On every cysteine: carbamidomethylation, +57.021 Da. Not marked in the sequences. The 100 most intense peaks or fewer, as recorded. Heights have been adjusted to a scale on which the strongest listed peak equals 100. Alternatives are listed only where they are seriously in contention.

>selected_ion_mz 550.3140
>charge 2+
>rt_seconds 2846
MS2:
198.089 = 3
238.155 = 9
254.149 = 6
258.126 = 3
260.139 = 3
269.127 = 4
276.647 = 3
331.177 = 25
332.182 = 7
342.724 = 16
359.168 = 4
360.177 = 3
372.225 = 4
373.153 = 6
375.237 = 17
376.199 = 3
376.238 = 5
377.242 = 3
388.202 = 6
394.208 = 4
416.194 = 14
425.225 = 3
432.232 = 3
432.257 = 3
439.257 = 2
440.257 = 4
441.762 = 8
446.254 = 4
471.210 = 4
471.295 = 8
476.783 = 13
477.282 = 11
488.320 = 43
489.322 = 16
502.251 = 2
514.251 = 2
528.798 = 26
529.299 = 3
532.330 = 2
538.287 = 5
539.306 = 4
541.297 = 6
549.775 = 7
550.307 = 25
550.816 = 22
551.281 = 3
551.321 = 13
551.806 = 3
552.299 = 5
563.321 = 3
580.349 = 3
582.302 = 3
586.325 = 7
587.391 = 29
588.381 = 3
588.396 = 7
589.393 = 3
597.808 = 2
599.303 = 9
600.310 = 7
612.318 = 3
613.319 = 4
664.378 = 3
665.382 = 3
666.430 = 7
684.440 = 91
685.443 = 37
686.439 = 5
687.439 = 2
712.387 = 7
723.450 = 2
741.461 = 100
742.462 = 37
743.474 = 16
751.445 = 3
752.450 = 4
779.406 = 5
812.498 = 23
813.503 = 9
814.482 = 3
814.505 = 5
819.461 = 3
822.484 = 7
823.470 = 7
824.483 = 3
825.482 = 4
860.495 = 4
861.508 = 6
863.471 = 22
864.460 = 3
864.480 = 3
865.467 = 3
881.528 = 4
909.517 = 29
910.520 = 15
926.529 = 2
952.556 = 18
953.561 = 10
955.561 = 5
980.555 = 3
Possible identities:
  FAS[Dehydrated]AGPVLSIR (0.90)
PTMs: dehydration on S3 | Theoretical neutral mass: 1098.6186 Da | Precursor mass error: -4.7 ppm | Backbone bonds with an ion: 8 of 10 | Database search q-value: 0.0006 | Measured neutral mass: 1098.613 Da
Fragment matches:
375.237,y3
488.320,y4
587.391,y5
684.440,y6
342.724,y6^2
741.461,y7
812.498,y8
881.528,y9
952.556,y10
476.783,y10^2
359.168,b4
416.194,b5
612.318,b7
471.295,y4-17
666.430,y6-18
723.450,y7-18
432.257,y9-18^2
260.139,a3
331.177,a4
198.089,internal-S[Dehydrated]AG
254.149,internal-GPV
269.127,internal-AS[Dehydrated]AG
332.182,a4 isotope
376.238,y3 isotope
377.242,y3 2nd isotope
477.282,y10^2 isotope
489.322,y4 isotope
588.396,y5 isotope
685.443,y6 isotope
742.462,y7 isotope
813.503,y8 isotope
814.505,y8 2nd isotope
953.561,y10 isotope

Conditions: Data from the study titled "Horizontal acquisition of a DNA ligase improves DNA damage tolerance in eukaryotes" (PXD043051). Derived from Adineta vaga. Recorded for this sample: material: whole animal soluble protein extract. Enzyme: trypsin. Spectra from timsTOF Pro.